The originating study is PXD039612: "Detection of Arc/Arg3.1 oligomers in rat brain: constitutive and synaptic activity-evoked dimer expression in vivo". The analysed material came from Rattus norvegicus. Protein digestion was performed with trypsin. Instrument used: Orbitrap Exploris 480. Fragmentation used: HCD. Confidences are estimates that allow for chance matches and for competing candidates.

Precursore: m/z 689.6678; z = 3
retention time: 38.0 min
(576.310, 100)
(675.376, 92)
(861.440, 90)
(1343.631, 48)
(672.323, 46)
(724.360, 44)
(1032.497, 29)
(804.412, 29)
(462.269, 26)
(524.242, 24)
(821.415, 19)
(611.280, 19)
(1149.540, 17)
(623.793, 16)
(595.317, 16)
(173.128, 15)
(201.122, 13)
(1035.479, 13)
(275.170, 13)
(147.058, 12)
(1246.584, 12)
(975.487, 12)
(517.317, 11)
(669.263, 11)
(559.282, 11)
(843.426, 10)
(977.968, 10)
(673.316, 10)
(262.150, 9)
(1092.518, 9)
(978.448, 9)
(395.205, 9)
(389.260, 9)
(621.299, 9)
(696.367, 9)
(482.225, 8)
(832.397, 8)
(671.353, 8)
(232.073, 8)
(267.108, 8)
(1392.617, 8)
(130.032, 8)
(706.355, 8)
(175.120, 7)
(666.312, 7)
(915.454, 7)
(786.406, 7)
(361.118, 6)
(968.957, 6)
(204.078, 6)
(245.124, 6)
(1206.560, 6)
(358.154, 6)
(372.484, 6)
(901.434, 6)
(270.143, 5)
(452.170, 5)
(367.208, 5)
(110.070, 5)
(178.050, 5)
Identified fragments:
mz,ion
175.120,y1 +R
262.150,y2 +S
462.269,y4 +SL
576.310,y5 +N
675.376,y6 +V
804.412,y7 +E
861.440,y8 +G
1035.479,y9 +C(pam)
1092.518,y10 +G
1149.540,y11 +G
1246.584,y12 +P
623.793,y12^2
1343.631,y13 +P
672.323,y13^2
201.122,b2 +LS
595.317,b6
724.360,b7 +E
821.415,b8 +P
975.487,b10 +PG
1032.497,b11 +G
1206.560,b12 +C(pam)
1392.617,b14 +GE
245.124,y2-NH3
559.282,y5-NH3
786.406,y7-H2O
843.426,y8-H2O
968.957,y19-NH3^2
270.143,b3-H2O
706.355,b7-H2O
173.128,a2
696.367,a7
204.078,int GC(pam)-CO
232.073,int GC(pam)
267.108,int HE
361.118,int C(pam)GE
395.205,int SGLH
110.070,immonium H
Peptide call: LSSGLHEPPGGC(pam)GEVNSLSR (0.90)
Formula: C85H139N27O31S
Theoretical neutral mass: 2065.9851 Da
Mass error: -1.7 ppm
Explained intensity: 78%
Backbone bonds with an ion: 14 of 19
From protein: Adenylyl cyclase-associated protein 2 (Cap2, P52481)
Taxon: Rattus norvegicus
Precursor neutral mass: 2065.982 Da
Order taken from the database: L1-S2, S3-H6, S17-L18